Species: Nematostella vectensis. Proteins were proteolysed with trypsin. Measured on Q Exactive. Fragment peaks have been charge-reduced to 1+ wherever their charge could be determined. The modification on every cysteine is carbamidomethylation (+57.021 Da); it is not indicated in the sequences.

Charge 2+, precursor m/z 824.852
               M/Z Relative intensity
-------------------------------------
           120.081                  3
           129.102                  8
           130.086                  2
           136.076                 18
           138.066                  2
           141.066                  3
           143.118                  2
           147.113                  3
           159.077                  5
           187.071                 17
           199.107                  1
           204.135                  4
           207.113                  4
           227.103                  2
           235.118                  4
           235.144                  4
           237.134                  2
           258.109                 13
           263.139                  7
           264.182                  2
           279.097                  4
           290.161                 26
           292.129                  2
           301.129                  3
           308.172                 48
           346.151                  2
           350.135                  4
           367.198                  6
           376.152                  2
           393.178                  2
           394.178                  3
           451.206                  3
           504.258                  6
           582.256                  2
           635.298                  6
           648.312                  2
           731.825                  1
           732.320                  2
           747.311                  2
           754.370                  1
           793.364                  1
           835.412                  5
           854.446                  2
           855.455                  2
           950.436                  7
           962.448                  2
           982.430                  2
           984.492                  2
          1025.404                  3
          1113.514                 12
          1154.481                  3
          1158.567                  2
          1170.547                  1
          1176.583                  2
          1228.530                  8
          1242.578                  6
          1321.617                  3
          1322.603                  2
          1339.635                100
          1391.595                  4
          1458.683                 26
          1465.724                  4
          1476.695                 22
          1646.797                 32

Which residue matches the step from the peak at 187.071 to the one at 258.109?
The distance between the peaks is 71.038, which fits the residue mass of alanine (A), 71.037.

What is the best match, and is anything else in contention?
{"GEAYDYDSIMHYGK": 0.99}

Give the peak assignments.
y1-H2O = 129.102; y1-NH3 = 130.086; Y immonium = 136.076; y1 = 147.113; a2 = 159.077; b2 = 187.071; y2 = 204.135; b3 = 258.109; int. AYD = 350.135; y3 = 367.198; y4 = 504.258; y5 = 635.298; y12 2+ = 731.825; y12 2+ isotope = 732.320; y7 = 835.412; y8 = 950.436; y9 = 1113.514; y10 = 1228.530; y11 = 1391.595

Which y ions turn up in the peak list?
y1, y2, y3, y4, y5, y7, y8, y9, y10, y11 and y12.

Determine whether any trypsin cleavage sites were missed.
None.